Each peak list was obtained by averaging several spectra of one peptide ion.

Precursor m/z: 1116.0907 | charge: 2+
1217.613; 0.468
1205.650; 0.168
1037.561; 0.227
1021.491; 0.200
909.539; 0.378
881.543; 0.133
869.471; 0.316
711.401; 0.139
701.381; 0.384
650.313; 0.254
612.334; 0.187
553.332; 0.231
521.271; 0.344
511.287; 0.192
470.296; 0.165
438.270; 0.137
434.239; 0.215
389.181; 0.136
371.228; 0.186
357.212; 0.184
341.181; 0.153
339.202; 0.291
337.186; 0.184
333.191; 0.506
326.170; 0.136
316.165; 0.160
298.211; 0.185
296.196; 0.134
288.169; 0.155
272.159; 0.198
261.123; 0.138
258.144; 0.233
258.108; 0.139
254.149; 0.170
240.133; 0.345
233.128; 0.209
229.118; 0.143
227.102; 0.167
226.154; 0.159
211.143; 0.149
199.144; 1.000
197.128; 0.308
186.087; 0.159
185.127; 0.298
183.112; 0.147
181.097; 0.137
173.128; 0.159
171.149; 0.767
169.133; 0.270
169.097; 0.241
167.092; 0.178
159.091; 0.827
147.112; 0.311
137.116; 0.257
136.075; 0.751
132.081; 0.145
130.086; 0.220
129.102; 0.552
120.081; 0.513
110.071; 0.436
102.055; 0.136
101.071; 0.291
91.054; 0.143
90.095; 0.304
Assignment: VVVTGLGM(cam)LSPVGNTVESTWK (good)
Mods: carbamidomethylation on M8
Formula: C99H163N25O31S
Theoretical neutral mass: 2230.1668 Da
Matched intensity: 46%
Bond coverage: 9 of 20
Protein's organism: Escherichia coli
Residues whose order the peaks leave open: T4-S10, P11-V12, G13-V16
Ion assignments: {"imm E": 102.055, "y1-H2O": 129.102, "y1-NH3": 130.086, "y1": 147.112, "imm W": 159.091, "a2": 171.149, "b2": 199.144, "internal VTG-H2O": 240.133, "internal PVG": 254.149, "internal VTG": 258.144, "internal TGL": 272.159, "b3": 298.211, "y2-NH3": 316.165, "y2": 333.191, "internal SPVG": 341.181, "internal VVTG": 357.212, "internal VTGL": 371.228, "internal M(cam)LS": 389.181, "y3": 434.239, "b5-H2O": 438.270, "y4": 521.271, "y5": 650.313, "y9": 1021.491, "y11": 1217.613}

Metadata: The sample was taken from Escherichia coli. MS/MS fragmentation: HCD.